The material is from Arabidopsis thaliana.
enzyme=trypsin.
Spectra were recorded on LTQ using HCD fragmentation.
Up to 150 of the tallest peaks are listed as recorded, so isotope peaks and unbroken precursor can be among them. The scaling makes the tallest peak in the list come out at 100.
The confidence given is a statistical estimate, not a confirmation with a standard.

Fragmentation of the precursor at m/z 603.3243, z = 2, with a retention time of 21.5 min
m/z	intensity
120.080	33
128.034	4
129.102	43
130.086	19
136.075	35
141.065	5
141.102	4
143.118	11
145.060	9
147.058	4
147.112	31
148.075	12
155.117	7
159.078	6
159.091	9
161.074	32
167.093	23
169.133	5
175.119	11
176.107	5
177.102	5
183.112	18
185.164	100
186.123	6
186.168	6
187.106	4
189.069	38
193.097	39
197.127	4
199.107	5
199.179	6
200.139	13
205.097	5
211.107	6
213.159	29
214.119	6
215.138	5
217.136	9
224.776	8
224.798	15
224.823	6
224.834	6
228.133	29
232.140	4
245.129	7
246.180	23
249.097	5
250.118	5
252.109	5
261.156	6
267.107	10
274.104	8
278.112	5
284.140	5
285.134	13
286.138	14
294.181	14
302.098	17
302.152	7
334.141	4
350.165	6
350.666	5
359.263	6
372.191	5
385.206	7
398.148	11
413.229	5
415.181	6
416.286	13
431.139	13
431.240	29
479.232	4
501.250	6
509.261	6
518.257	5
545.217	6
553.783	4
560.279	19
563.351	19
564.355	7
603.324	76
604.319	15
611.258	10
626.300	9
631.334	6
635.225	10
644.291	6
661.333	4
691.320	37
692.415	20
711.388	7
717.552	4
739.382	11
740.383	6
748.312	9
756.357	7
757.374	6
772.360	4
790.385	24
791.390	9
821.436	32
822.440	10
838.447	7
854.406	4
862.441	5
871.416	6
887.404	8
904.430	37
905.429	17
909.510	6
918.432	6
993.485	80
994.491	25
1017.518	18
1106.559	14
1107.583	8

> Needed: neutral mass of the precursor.
1204.634 Da, from (m/z − 1.00728) × 2.

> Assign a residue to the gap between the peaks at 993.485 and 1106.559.
The spacing comes out at 113.074. That corresponds to leucine or isoleucine (L/I), residue mass 113.084.

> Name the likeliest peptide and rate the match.
VLD(+57.02)EEFGIVK, probability 90%

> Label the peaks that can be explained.
185.16  a2+
993.49  y8+
603.32  prec++
129.10  y1-H2O+
120.08  Imm-F
821.44  y7+
147.11  y1+
213.16  b2+
994.49  y8+ iso1
246.18  y2+
130.09  y1-NH3+
563.35  y5+
1106.56  y9+
416.29  y4+
431.14  internal D(+57.02)EE
822.44  y7+ iso1
385.21  b3+
564.36  y5+ iso1
359.26  y3+
186.17  a2+ iso1
415.18  internal LD(+57.02)E
553.78  y9++
334.14  internal EFG

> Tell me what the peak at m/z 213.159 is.
The peak at m/z 213.159 belongs to b2+, i.e. the first 2 residues (VL), charge 1+.

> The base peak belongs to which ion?
That's a2+ at m/z 185.164, in other words the first 2 residues (VL), charge 1+, minus CO.

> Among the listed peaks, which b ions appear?
b2 and b3.

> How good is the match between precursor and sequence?
The calculated m/z is 603.3243, so the error is +0.1 ppm.